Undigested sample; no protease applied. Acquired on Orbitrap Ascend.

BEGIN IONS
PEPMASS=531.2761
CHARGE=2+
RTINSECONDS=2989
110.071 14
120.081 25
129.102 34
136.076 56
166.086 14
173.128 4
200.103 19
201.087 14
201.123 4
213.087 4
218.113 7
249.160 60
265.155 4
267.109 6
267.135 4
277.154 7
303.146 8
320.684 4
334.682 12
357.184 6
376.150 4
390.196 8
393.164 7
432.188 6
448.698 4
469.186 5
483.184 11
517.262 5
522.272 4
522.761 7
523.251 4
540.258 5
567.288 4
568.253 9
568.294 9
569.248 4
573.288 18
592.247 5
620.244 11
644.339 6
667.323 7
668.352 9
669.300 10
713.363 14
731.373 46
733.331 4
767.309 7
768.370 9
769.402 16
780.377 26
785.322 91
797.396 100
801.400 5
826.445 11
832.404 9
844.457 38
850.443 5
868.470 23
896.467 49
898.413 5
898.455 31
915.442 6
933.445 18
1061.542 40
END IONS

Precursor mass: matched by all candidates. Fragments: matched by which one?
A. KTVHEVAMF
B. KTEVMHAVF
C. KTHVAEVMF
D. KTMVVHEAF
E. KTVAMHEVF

Option E: KTVAMHEVF.

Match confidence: near certain
Matched peaks: Imm-H = 110.071, Imm-F = 120.081, y1 = 166.086, y2 = 265.155, b6++ = 334.682, b7-H2O++ = 390.196, AMHE internal = 469.186, precursor-H2O++ = 522.272, precursor-NH3++ = 522.761, b6 = 668.352, y6 = 733.331, a7 = 769.402, b7-NH3 = 780.377, b7 = 797.396, y7 = 832.404, a8 = 868.470, b8 = 896.467, y8-H2O = 915.442, y8 = 933.445, precursor = 1061.542